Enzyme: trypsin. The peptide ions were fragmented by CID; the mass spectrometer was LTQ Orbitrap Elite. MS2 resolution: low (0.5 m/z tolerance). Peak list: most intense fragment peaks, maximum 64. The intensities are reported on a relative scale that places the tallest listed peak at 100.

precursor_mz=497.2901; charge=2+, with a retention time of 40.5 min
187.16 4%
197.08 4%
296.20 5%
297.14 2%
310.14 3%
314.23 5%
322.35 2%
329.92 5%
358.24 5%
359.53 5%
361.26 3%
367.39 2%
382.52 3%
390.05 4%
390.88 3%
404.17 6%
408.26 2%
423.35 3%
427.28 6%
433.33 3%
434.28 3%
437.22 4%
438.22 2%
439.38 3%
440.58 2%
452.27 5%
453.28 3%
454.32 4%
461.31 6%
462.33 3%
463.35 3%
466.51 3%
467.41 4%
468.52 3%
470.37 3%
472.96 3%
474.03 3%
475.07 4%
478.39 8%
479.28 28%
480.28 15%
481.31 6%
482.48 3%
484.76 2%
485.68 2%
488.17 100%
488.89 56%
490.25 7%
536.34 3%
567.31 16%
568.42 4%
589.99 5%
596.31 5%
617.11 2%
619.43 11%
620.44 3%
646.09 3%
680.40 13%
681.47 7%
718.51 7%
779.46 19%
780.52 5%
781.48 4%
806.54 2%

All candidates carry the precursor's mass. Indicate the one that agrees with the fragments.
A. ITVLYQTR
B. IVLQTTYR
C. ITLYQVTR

The answer is A, ITVLYQTR.

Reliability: 0.99
What each peak is: p-H2O++ (488.17), y6+ (779.46), y4+ (567.31), y5+ (680.40), b6+ (718.51), y5+ iso1 (681.47), b4+ (427.28), y3+ (404.17), y6+ iso1 (780.52), b3-H2O+ (296.20), b3+ (314.23), b2-H2O+ (197.08), y4+ iso1 (568.42), a2+ (187.16)